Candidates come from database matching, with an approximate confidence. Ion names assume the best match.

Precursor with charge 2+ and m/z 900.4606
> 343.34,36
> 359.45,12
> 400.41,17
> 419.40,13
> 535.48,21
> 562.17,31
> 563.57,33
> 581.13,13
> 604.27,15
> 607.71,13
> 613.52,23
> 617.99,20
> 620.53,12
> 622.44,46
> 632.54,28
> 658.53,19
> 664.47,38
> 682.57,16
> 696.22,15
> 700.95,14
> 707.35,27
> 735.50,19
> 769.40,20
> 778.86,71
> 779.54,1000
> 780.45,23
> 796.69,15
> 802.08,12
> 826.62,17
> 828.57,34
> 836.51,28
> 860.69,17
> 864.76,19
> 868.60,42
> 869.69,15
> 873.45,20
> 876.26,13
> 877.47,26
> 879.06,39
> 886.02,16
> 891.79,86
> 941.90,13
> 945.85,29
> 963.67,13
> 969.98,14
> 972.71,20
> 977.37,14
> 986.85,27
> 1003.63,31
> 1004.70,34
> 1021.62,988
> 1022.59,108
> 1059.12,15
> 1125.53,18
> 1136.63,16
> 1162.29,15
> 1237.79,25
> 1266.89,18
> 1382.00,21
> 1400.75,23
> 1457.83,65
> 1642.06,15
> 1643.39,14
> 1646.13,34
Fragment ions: {"419.40": "y3 +LMR", "1021.62": "y8", "1237.79": "y10 +TD", "1400.75": "y11 +Y", "1457.83": "y12 +G", "343.34": "b1 +[TMT6plex]-L", "563.57": "b3 +GY", "664.47": "b4 +T", "779.54": "b5 +D", "1382.00": "b10", "632.54": "y5-NH3", "1003.63": "y8-H2O", "535.48": "a3", "891.79": "prec-H2O++", "780.45": "b5 M+1", "1022.59": "y8 M+1"}
Peptide: [TMT6plex]-LGYTDPQFTELMR (99%)
Modifications: a TMT 6/10/11-plex tag on the N-terminus
Molecular formula: C78[13C]4H127N18[15N]O24S
Calculated mass: 1798.9127 Da
Mass error: -3.3 ppm
Intensity explained: 71%
Measured neutral mass: 1798.907 Da
Cleavage: one end was not made by the enzyme

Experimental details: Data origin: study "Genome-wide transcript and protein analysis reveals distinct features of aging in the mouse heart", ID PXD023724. Organism of origin: Mus musculus. Experimental condition: strain: Diversity Outbred; material: heart; mixed in run: 10 mice of ages 6, 12 and 18 months, both sexes. Cleavage enzyme: trypsin. Fragmentation was carried out by CID, with Orbitrap Fusion as the instrument. The fragment scans are low resolution (about ±0.5 m/z).